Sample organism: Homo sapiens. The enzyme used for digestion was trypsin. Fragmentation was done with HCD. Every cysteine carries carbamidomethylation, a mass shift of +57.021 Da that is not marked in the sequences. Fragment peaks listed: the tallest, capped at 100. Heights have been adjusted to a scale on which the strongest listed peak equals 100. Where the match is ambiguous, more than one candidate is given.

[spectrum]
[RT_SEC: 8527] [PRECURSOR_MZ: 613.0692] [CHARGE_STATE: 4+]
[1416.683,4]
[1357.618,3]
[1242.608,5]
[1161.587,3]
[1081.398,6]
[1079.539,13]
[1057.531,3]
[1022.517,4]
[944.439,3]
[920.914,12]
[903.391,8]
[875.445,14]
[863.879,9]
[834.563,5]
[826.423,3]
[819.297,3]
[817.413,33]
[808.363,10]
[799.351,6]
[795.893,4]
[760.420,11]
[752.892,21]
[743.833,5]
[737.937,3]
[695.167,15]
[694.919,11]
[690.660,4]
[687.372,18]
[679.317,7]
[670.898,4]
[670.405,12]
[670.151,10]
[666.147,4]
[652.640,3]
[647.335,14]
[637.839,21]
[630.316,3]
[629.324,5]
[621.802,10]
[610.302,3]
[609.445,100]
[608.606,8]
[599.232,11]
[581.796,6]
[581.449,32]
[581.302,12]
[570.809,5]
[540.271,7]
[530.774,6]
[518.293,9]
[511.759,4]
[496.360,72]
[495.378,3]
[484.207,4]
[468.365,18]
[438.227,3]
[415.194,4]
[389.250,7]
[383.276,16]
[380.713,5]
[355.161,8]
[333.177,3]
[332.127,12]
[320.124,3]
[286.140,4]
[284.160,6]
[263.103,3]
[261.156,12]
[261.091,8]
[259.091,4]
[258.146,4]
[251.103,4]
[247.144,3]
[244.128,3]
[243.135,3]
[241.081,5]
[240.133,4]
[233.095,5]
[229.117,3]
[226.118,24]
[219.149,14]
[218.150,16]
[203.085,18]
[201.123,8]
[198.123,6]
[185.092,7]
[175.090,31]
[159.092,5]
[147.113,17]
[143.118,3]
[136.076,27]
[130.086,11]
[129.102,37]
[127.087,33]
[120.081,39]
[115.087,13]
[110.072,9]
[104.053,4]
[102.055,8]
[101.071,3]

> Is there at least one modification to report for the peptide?
Nope.

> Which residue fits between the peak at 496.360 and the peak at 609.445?
A gap of 113.085 fits leucine or isoleucine (L/I), residue mass 113.084.

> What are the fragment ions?
m/z 609.445: b5
m/z 496.360: b4
m/z 120.081: immonium F
m/z 129.102: y1-H2O
m/z 127.087: b2-NH3++
m/z 581.449: a5
m/z 136.076: immonium Y
m/z 226.118: internal-PQ
m/z 468.365: a4
m/z 147.113: y1
m/z 383.276: b3
m/z 875.445: y7
m/z 647.335: y5
m/z 1079.539: y9
m/z 261.156: y2
m/z 920.914: y15++
m/z 760.420: y6
m/z 599.232: internal-PQEED
m/z 130.086: y1-NH3
m/z 621.802: y10++
m/z 808.363: y13++
m/z 518.293: y4
m/z 863.879: y14-NH3++
m/z 355.161: internal-PQE
m/z 102.055: immonium E
m/z 201.123: internal-DI-CO
m/z 389.250: y3
m/z 679.317: y11++
m/z 540.271: y9++
m/z 799.351: y13-H2O++
m/z 198.123: internal-PQ-CO
m/z 380.713: y6++
m/z 241.081: internal-EE-H2O
m/z 629.324: y5-H2O
m/z 834.563: b7
m/z 1242.608: y10
m/z 743.833: y12++
m/z 511.759: y8++
m/z 259.091: internal-EE
m/z 484.207: internal-PQEE
m/z 258.146: internal-EK
m/z 1022.517: y8
m/z 240.133: internal-EK-H2O
m/z 320.124: internal-GFD
m/z 244.128: y2-NH3
m/z 229.117: internal-DI
m/z 438.227: y7++
m/z 101.071: immonium Q
m/z 1357.618: y11
m/z 243.135: internal-IE
m/z 263.103: internal-FD

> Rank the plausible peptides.
* RLLILPQEEDYGFDIEEKNK [firm]

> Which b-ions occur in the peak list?
b3, b4, b5 and b7.

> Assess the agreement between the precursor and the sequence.
The calculated m/z is 613.0707, so the error is -2.4 ppm.